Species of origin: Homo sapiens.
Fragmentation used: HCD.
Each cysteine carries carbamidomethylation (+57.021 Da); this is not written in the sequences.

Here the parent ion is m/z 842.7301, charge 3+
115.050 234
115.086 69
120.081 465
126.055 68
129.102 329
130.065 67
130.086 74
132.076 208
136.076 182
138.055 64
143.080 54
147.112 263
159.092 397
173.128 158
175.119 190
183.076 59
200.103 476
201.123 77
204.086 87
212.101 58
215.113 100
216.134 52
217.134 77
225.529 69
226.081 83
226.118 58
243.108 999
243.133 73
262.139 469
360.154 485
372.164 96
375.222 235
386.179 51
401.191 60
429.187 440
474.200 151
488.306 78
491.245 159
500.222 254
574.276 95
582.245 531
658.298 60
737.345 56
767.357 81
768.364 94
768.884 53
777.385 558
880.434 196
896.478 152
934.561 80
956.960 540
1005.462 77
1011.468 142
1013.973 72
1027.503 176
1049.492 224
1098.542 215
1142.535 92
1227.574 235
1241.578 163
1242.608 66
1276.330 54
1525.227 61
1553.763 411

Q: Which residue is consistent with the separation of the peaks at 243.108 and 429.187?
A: The separation is 186.079, consistent with tryptophan (W) at residue mass 186.079.

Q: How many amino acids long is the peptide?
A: Residue count: 22.

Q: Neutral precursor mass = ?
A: 2525.168 Da. Working: subtract the proton mass 1.00728 from the m/z, then multiply by 3.

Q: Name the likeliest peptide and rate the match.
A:
  (+43.01)-AQWANPFDPSKTEDSSSFLIDK - very high, 99%

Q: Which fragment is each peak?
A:
- 243.108: b2
- 777.385: y14(2+)
- 956.960: y17(2+)
- 360.154: internal-PFD
- 262.139: y2
- 120.081: imm F
- 429.187: b3
- 1553.763: y14
- 159.092: imm W
- 129.102: y1-H2O
- 147.112: y1
- 500.222: b4
- 375.222: y3
- 115.050: b1
- 1049.492: y19(2+)
- 1241.578: y11
- 474.200: internal-NPFD
- 215.113: a2
- 372.164: internal-WAN
- 1142.535: y20(2+)
- 226.081: b2-NH3
- 488.306: y4
- 1005.462: y18-NH3(2+)
- 130.086: y1-NH3
- 1013.973: y18(2+)
- 401.191: a3
- 658.298: internal-PSKTED
- 212.101: internal-NP
- 216.134: internal-SK
- 386.179: internal-QWA

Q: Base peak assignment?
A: At m/z 243.108 the ion is b2, which denotes the first 2 residues (AQ), charge 1+.

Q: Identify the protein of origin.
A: Thyroxine-binding globulin (SERPINA7, P05543), residues 208 to 229.

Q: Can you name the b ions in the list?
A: b1, b2, b3 and b4.